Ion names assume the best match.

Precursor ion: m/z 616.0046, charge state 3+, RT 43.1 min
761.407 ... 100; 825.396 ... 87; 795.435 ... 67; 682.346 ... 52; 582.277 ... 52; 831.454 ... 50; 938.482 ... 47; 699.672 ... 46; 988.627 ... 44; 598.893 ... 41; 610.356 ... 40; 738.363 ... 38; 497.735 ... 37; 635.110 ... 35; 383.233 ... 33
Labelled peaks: y4 = 582.277 | y6 = 738.363 | y7 = 825.396 | y8 = 938.482 | b7 = 682.346 | b8 = 795.435
Candidates:
#1 NLANPTALLLSGVM[Oxidation]M[Oxidation]LR - 90%
Mods: oxidation on M14 and oxidation on M15; Calculated monoisotopic mass: 1844.9852 Da; Mass error: +3.6 ppm; Backbone bonds with an ion: 6 of 16; Order taken from the database: N1-A7, G12-V13, M14-R17

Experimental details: The sample is from Arabidopsis thaliana. Recorded for this sample: strain: Col-0; time: 2.5 weeks growth; medium: soil, 16 hour photoperiod. The protein sample was treated with trypsin for digestion. Spectra from Q Exactive.